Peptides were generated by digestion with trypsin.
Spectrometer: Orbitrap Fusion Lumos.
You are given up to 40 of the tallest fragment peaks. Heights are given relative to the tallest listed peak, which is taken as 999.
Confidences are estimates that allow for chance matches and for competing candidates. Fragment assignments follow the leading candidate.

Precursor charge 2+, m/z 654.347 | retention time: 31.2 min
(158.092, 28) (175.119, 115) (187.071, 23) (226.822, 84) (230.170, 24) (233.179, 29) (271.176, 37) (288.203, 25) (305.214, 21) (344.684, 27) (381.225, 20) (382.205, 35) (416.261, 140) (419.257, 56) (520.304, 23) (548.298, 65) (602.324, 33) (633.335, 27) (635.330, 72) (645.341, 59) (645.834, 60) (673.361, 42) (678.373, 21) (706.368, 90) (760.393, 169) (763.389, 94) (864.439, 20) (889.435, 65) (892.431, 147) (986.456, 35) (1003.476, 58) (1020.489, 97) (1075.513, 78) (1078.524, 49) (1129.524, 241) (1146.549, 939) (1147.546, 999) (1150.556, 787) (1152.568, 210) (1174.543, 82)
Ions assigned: {"175.119": "y1", "288.203": "y2", "416.261": "y3", "602.324": "y5", "673.361": "y6", "760.393": "y7", "889.435": "y8", "419.257": "b1", "548.298": "b2", "635.330": "b3", "706.368": "b4", "763.389": "b5", "892.431": "b6", "1020.489": "b7", "158.092": "y1-NH3", "271.176": "y2-NH3", "520.304": "a2", "678.373": "a4", "864.439": "a6", "645.341": "precursor-H2O^2", "645.834": "precursor-NH3^2", "305.214": "tag ion"}
Interpretation: (tmtpro)-NESAGEQLR (confidence 0.99)
Chemical formula: C47[13C]7H91N15[15N]2O20
Monoisotopic mass: 1306.6802 Da
Matched intensity: 28%
Backbone bonds with an ion: 8 of 8
Measured neutral mass: 1306.679 Da
Stretches of unproven order: none